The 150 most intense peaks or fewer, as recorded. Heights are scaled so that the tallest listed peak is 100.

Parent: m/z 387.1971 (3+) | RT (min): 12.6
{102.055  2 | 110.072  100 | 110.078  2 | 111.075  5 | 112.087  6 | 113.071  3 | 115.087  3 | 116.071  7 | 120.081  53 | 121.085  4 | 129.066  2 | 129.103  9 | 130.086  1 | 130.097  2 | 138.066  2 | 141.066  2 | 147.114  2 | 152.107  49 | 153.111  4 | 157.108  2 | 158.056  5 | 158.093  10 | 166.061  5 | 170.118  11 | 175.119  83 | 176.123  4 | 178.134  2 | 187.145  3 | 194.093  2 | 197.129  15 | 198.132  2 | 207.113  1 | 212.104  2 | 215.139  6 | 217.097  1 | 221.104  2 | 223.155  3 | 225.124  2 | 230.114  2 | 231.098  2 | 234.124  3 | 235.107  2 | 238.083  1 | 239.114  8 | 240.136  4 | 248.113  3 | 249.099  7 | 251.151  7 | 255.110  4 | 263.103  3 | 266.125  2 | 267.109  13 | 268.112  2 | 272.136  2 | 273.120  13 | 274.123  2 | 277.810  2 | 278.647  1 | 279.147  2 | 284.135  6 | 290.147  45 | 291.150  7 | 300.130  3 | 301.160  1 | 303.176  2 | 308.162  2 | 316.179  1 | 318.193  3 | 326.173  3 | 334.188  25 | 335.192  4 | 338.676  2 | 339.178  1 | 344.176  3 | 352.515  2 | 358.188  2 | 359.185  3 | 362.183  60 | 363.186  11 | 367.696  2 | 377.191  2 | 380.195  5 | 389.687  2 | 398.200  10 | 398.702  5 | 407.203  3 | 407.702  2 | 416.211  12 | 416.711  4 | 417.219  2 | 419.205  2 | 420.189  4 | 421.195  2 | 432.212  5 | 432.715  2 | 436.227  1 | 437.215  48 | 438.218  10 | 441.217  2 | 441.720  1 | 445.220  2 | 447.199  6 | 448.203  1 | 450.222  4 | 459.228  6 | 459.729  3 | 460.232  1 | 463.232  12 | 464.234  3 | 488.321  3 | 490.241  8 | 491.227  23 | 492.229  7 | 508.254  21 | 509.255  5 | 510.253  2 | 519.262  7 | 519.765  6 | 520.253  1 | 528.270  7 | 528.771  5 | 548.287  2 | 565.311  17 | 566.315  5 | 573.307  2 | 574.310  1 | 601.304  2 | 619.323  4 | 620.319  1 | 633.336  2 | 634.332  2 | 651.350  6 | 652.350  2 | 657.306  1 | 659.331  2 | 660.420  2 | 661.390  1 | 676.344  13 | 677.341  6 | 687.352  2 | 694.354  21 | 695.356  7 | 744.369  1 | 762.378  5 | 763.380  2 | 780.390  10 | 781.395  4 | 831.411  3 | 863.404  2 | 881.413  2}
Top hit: ELHEK[+86.0368]FDR
Reliability: strong, 90%
PTMs: hydroxyisobutyrylation on K5; Mass error: +2.2 ppm; Bonds covered: 6 of 7; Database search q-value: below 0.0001; Source protein: Septin-6 (Septin6, Q9R1T4); Location: 363-370; Neutral mass: 1158.569 Da; Order not fixed by the main ion series: E1-L2
Peak assignments: a1 at 102.055; imm(H) at 110.072; imm(H) M+1 at 111.075; imm(R-NH3) at 112.087; imm(F) at 120.081; imm(F) M+1 at 121.085; y1-H2O at 157.108; y1-NH3 at 158.093; y1 at 175.119; y1 M+1 at 176.123; a2 at 215.139; internal LH-CO at 223.155; b2-H2O at 225.124; internal FD-CO at 235.107; internal HE-CO at 239.114; internal HE-H2O at 249.099; internal LH at 251.151; internal FD at 263.103; internal HE at 267.109; internal HE M+1 at 268.112; y2-H2O at 272.136; y2-NH3 at 273.120; y2-NH3 M+1 at 274.123; y2 at 290.147; y2 M+1 at 291.150; b3 at 380.195; y3-H2O at 419.205; y3-NH3 at 420.189; y3-NH3 M+1 at 421.195; y3 at 437.215; y3 M+1 at 438.218; y6-H2O²⁺ at 450.222; y6²⁺ at 459.228; y6²⁺ M+1 at 459.729; y6²⁺ M+2 at 460.232; b4-H2O at 491.227; b4-H2O M+1 at 492.229; y4-H2O at 633.336; y4 at 651.350; y4 M+1 at 652.350; y5-H2O at 762.378; y5-H2O M+1 at 763.380; y5 at 780.390; y5 M+1 at 781.395

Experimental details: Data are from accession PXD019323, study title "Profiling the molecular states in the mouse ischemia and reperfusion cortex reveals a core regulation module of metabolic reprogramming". The origin of the sample is Mus musculus. The sample was digested using trypsin. Run on Q Exactive Plus, fragmented with HCD.